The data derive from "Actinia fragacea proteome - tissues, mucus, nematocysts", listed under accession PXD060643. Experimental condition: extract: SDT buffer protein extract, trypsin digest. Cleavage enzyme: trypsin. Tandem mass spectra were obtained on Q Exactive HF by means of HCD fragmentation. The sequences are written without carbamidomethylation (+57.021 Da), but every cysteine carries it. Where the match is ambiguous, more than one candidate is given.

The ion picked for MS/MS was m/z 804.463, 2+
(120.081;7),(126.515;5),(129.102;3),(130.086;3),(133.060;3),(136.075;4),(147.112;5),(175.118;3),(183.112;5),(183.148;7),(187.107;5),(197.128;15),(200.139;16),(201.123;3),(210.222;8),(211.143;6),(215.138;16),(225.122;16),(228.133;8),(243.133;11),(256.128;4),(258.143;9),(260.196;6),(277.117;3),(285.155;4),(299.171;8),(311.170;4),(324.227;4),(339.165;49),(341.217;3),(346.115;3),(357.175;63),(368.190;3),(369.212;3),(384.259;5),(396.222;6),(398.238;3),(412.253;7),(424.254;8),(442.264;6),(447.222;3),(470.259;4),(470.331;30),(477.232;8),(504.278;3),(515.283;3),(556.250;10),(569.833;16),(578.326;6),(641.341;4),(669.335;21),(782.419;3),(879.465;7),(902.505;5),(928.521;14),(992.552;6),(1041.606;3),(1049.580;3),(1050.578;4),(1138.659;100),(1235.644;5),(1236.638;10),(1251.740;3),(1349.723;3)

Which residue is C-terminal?
That is lysine (K).

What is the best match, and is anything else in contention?
EINIPLGQCIPIIK
Estimated confidence: high, 99%
Alternative assignments: n/a

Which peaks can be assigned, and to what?
- y1-H2O, 129.102
- y1-NH3, 130.086
- y1, 147.112
- IP-CO internal, 183.148
- IN-CO internal, 200.139
- IP internal, 211.143
- a2, 215.138
- b2-H2O, 225.122
- IN internal, 228.133
- b2, 243.133
- y2, 260.196
- LGQ internal, 299.171
- IPL internal, 324.227
- b3-H2O, 339.165
- INI internal, 341.217
- GQC internal, 346.115
- b3, 357.175
- PLGQ internal, 396.222
- a4, 442.264
- b4, 470.259
- y4, 470.331
- PLGQC internal, 556.250
- y10 2+, 569.833
- PLGQCI internal, 669.335
- y8, 928.521
- y9, 1041.606
- y10, 1138.659
- b11, 1235.644
- y11, 1251.740

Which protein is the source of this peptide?
Uncharacterized protein LOC116290926 (LOC116290926, A0A6P8HBW1, Actinia tenebrosa), residues 63 to 76.

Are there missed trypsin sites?
Count: 0.

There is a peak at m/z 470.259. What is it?
The annotation at m/z 470.259 is b4, which stands for the first 4 residues (EINI), charge 1+.